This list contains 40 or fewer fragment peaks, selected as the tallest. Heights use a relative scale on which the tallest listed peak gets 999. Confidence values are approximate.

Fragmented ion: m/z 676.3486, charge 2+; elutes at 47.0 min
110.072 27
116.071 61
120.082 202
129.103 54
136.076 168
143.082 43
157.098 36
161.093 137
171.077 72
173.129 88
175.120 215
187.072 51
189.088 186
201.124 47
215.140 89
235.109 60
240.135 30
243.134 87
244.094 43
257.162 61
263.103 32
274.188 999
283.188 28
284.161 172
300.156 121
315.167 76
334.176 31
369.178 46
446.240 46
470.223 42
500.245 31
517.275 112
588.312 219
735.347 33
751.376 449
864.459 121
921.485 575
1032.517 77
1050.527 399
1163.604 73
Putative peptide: TSIEGLYAAGDVR, 0.99
PTMs: none
Formula: C58H94N16O21
Theoretical neutral mass: 1350.6779 Da
Bond coverage: 10 of 12
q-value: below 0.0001
Assigned peaks:
175.120: y1
274.188: y2
446.240: y4
517.275: y5
588.312: y6
751.376: y7
864.459: y8
921.485: y9
1050.527: y10
1163.604: y11
189.088: b2
257.162: y2-NH3
500.245: y5-NH3
1032.517: y10-H2O
171.077: b2-H2O
284.161: b3-H2O
470.223: b5-H2O
161.093: a2
143.082: int AA
173.129: int SI-CO
187.072: int EG
201.124: int SI
215.140: int IE-CO
235.109: int YA
243.134: int IE
244.094: int AGD
300.156: int IEG
334.176: int GLY
136.076: imm Y

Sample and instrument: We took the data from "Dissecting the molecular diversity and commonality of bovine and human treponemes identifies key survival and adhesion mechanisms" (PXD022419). Conditions of this sample: material: cell pellet. The digest was prepared with trypsin. MS instrument: Q Exactive.